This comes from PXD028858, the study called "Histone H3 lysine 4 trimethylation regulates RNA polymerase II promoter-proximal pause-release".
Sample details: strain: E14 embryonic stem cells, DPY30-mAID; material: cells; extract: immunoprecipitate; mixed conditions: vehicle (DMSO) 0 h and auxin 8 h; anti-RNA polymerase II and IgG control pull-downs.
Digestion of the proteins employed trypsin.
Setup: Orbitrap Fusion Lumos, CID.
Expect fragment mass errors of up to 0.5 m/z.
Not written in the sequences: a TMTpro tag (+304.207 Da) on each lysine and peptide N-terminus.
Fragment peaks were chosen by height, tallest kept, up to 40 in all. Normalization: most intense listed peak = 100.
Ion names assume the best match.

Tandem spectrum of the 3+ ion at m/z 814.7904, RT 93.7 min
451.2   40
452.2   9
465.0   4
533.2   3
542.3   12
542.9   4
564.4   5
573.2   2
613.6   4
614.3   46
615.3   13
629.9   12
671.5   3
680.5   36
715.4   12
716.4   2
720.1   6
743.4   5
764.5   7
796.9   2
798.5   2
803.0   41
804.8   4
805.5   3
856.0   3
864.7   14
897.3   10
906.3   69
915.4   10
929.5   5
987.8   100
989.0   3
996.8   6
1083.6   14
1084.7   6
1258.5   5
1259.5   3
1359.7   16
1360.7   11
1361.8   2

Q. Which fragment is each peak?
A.
451.2,y1 +K
614.3,y2 +Y
715.4,y3 +T
1083.6,y7
542.3,y7^2+
743.4,b4
929.5,b6 +DA
573.2,b8^2+ +SE
1258.5,b9 +L
629.9,b9^2+
1359.7,b10 +T
680.5,b10^2+
764.5,b12^2+ +PA
864.7,b14^2+ +VT
996.8,b16^2+ +TY
564.4,b8-H2O^2+
671.5,b10-H2O^2+
720.1,b11-H2O^2+
804.8,b13-H2O^2+
987.8,b16-H2O^2+
915.4,y5 or b15^2+
452.2,y1 iso1
615.3,y2 iso1
716.4,y3 iso1
1084.7,y7 iso1
1259.5,b9 iso1
1360.7,b10 iso1

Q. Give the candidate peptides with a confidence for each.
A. PEVIDASELTPAVTTYK [99%]

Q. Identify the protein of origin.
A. Immunoglobulin G-binding protein G (spg, P06654, Streptococcus sp.), residues 284 to 300.

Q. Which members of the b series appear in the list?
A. b4, b6, b8, b9, b10, b12, b14 and b16.